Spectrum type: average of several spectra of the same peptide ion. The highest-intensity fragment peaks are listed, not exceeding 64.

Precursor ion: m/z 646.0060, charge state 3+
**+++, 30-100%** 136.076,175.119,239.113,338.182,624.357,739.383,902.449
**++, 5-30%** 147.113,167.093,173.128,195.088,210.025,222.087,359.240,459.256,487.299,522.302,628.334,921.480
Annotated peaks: 175.119 = y(1) | 359.240 = y(3) | 487.299 = y(4) | 624.357 = y(5) | 739.383 = y(6) | 902.449 = y(7) | 239.113 = b(2) | 338.182 = b(3) | 522.302 = b(5) | 921.480 = b(9) | 136.076 = imm(Y)
Proposed sequence: THVLAVNGEIYN[Deamidated]HQALR (confidence 99%)
Modified residues: deamidation on N12 | Elemental formula: C85H134N26O26 | Theoretical neutral mass: 1934.9963 Da | Bonds covered: 10 of 16 | From protein: Asparagine synthetase B [glutamine-hydrolyzing] (asnB, P22106) | Species: Escherichia coli

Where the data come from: The origin of the sample is Escherichia coli. Acquired with HCD fragmentation.